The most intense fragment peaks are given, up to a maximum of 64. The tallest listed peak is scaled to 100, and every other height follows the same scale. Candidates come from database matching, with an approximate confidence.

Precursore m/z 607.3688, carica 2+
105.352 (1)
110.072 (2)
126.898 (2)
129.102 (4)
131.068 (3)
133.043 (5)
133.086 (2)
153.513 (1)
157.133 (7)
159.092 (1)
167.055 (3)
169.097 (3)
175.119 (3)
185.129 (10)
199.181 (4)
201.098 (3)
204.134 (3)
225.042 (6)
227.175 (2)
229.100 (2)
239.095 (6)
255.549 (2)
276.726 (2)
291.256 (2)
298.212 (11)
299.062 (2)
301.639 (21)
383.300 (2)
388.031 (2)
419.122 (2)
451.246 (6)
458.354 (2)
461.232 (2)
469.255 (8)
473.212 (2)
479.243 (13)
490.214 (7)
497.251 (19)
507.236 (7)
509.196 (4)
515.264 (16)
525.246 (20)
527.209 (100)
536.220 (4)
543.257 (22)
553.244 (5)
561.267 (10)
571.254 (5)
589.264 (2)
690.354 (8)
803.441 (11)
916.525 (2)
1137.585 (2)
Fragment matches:
y1+ +R 175.119
y5+ 690.354
y6+ +I 803.441
y7+ +L 916.525
b2+ +AI 185.129
b3+ +I 298.212
y3-NH3+ 473.212
a2+ 157.133
W immonium 159.092
What it could be: {"AIILISLPW[Dioxidation]R": "about even, 40%"}
Observed mass: 1212.723 Da

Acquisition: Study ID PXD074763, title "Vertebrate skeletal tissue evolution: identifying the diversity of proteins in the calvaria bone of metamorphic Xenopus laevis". The sample was taken from Xenopus laevis. Recorded for this sample: material: calvaria bone (frontoparietal); time: stage NF60 (metamorphic tadpole). Proteins were proteolysed with trypsin. Recorded on Q Exactive HF-X. Processing: isotope clusters collapsed and converted to charge 1; other peaks left as measured.